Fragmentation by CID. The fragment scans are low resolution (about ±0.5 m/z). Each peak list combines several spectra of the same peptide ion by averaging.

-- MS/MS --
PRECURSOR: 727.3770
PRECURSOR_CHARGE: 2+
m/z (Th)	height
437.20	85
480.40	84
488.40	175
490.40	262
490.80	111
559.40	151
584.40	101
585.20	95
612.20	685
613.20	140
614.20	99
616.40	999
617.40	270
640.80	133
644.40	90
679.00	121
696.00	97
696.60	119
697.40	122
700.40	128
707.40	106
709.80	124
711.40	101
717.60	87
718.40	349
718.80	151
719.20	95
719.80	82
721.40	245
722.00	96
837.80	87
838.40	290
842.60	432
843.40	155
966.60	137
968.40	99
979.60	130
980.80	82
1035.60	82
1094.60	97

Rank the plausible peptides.
- (+42.01)-MDADHLLGASIIR: secure

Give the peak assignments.
y4: 488.40
y5: 559.40
y6: 616.40
y8: 842.60
y9: 979.60
y9++: 490.40
y10: 1094.60
b5: 612.20
b7: 838.40
b9: 966.60
b6-H2O: 707.40
precursor-H2O++: 718.40
b5 isotope: 613.20
y6 isotope: 617.40
y8 isotope: 843.40

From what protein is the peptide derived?
Major vault protein (mvp, Q6P3L0), residues 1 to 13.

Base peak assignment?
m/z 616.40 = y6; the last 6 residues (GASIIR), charge 1+.

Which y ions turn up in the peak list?
y4, y5, y6, y8, y9 and y10.